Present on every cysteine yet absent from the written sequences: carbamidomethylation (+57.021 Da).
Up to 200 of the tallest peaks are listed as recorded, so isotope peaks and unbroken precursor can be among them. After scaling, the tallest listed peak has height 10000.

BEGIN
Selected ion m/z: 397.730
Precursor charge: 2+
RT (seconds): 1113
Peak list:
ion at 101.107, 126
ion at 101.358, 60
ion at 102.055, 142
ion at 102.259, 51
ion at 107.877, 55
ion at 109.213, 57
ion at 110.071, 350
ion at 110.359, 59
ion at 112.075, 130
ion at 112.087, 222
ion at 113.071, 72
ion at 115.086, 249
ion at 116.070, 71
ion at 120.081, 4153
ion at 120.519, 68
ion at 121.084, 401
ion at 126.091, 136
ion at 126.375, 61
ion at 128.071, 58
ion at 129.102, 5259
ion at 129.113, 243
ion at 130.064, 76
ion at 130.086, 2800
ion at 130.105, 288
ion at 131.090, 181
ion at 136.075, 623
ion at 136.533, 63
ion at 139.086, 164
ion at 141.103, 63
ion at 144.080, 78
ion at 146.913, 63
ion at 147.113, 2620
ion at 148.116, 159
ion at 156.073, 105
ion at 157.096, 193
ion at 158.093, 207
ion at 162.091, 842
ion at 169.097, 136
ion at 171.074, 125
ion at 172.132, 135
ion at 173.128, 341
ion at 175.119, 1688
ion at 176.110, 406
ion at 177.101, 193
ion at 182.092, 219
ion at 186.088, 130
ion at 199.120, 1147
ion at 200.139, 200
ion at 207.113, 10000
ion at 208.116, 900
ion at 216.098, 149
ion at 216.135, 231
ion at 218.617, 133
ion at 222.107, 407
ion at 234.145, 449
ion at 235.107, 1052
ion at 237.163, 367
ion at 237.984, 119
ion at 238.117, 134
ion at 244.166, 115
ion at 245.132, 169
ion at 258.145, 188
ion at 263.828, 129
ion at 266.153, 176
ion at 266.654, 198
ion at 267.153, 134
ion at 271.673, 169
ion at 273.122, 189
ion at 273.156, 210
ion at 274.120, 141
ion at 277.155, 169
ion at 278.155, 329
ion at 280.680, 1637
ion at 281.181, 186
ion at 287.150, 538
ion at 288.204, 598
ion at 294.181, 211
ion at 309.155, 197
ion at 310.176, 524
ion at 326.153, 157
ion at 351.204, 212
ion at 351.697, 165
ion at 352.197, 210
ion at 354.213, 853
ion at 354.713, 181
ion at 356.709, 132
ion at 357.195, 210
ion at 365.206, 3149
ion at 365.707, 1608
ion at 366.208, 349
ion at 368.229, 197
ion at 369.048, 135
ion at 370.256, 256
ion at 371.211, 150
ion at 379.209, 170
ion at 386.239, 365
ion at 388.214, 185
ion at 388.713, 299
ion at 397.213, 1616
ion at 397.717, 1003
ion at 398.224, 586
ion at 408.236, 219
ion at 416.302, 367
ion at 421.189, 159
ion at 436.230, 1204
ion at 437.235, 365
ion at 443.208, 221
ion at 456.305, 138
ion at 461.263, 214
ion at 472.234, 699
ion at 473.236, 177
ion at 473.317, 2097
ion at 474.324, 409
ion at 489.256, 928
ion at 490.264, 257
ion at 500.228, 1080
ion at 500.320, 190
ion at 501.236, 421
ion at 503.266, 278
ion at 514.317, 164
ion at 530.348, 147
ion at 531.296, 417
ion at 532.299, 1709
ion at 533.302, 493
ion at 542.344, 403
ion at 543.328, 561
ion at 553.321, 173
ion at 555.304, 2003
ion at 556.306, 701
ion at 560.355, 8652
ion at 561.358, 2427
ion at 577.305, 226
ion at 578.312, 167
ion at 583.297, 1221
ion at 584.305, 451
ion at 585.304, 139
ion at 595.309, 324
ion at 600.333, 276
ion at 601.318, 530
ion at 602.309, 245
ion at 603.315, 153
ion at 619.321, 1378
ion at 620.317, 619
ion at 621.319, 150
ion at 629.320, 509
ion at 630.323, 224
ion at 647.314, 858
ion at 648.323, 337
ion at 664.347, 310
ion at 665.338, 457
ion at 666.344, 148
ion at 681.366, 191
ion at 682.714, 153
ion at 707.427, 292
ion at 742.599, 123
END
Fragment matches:
- a2, 207.113
- y5, 560.355
- Imm-F, 120.081
- y5 M+1, 561.358
- y4, 473.317
- y1, 175.119
- y5^2, 280.680
- b2, 235.107
- a2 M+1, 208.116
- y6^2, 354.213
- y2, 288.204
- y5-NH3, 543.328
- y4 M+1, 474.324
- y5-H2O, 542.344
- Imm-F M+1, 121.084
- y3, 416.302
- y4^2, 237.163
- SGKL internal, 386.239
- y6, 707.427
- Imm-R, 129.113
- Imm-R-NH3, 112.087
- SGK internal, 273.156
- y1-NH3, 158.093
- y5^2 M+1, 281.181
- y6^2 M+1, 354.713
- y5-H2O^2, 271.673
- Imm-K, 101.107
Likeliest peptide: SFSGKLR (0.99)
Mods: none
Explained intensity: 41%
Bond coverage: 6 of 6
Neutral mass: 793.445 Da
Order taken from the database: none

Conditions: Sample conditions: run type: standard. Note that fragmentation was by HCD. These are synthetic peptides, not a digest.